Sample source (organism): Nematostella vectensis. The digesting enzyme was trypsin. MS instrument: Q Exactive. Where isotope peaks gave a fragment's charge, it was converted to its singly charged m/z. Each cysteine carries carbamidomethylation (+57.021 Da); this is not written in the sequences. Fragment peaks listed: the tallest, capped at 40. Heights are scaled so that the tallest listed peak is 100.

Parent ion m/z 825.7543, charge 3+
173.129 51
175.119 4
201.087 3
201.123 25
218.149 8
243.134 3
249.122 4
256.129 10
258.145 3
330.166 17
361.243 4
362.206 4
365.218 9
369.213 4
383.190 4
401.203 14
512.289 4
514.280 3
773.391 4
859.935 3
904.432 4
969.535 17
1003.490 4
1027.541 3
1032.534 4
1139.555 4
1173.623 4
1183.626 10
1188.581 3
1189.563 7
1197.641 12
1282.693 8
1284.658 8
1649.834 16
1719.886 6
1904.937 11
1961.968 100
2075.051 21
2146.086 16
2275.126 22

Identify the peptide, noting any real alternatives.
SLEALGGEGYTLSPDKTMLFFAK
Confidence: 99%

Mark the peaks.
{"173.129": "a2", "201.087": "int(EA)", "201.123": "b2", "218.149": "y2", "243.134": "int(LE)", "330.166": "b3", "365.218": "y3", "383.190": "b4-H2O", "401.203": "b4", "512.289": "y4", "859.935": "y15^2+", "1197.641": "y10", "1284.658": "y11", "1904.937": "y17", "1961.968": "y18", "2075.051": "y19", "2146.086": "y20", "2275.126": "y21"}

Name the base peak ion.
Ion y18 is the peak at m/z 1961.968: the last 18 residues (GGEGYTLSPDKTMLFFAK), charge 1+.

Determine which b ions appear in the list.
b2, b3 and b4.

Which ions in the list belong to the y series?
y2, y3, y4, y10, y11, y15, y17, y18, y19, y20 and y21.